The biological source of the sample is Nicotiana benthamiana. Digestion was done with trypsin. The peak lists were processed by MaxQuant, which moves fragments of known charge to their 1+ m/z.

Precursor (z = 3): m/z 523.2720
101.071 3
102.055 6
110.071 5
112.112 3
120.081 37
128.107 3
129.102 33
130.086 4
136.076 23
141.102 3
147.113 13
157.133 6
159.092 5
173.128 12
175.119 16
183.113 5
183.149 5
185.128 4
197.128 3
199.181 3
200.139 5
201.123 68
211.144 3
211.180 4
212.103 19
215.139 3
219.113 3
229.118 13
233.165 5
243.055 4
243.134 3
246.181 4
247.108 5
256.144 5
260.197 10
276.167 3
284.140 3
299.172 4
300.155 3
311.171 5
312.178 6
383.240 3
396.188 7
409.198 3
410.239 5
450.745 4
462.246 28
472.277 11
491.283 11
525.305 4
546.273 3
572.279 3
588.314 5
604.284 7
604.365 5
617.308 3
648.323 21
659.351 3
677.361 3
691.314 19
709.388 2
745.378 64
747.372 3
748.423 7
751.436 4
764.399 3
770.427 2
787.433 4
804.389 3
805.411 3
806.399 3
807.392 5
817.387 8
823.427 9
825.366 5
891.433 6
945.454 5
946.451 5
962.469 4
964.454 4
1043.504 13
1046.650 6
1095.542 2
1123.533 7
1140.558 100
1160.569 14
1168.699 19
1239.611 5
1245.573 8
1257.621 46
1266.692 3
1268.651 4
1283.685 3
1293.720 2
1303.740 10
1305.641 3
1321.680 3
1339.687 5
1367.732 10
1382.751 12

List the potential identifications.
PNVPPTASLSYEHR (confidence 0.90)

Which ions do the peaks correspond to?
1257.621 -> y11; 136.076 -> imm Y; 212.103 -> b2; 691.314 -> y5; 175.119 -> y1; 1160.569 -> y10; 604.284 -> y4; 312.178 -> y2; 891.433 -> y7; 102.055 -> imm E; 311.171 -> b3; 110.071 -> imm H; 588.314 -> b6-H2O; 962.469 -> y8; 764.399 -> b8; 572.279 -> y10-NH3++; 659.351 -> b7-H2O; 747.372 -> b8-NH3; 677.361 -> b7